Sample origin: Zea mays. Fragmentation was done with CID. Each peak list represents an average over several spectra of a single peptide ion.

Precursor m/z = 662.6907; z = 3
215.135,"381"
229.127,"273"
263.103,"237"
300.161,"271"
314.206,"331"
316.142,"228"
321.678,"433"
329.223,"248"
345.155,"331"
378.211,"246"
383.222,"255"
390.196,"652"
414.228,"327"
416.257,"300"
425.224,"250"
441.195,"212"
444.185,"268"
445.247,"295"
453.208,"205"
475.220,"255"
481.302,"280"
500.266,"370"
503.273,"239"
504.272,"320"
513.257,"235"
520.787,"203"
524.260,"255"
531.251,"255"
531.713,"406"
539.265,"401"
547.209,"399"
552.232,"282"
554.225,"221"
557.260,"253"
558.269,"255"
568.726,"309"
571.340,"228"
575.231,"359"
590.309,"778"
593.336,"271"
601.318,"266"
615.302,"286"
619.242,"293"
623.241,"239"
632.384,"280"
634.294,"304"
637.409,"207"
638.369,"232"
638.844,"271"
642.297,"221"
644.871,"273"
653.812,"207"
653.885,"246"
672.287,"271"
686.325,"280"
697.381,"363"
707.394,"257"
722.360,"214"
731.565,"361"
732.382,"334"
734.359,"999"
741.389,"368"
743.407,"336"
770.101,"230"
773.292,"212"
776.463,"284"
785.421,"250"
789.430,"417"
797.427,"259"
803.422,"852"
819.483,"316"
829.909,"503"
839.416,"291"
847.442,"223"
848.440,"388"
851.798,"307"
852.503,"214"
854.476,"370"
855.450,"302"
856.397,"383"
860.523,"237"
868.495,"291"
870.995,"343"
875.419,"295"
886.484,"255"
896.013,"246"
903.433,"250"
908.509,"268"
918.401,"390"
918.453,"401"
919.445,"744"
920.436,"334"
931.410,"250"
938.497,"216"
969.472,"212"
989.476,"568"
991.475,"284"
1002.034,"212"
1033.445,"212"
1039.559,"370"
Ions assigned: 215.135: b2 | 390.196: y3 | 503.273: y4 | 590.309: y5 | 637.409: b6 | 732.382: y7 | 785.421: y8-H2O | 803.422: y8 | 829.909: y16++ | 886.484: y17++ | 918.453: y9 | 989.476: y10
Interpretation: TILPLVSC(cam)IADAAASLQDK
Conf.: 0.99
Elemental formula: C86H148N22O29S
Intensity explained: 17%
Cleavages seen: 10 of 18
Order not shown by the fragments: T1-I2, P4-V6, S7-I9, Q17-K19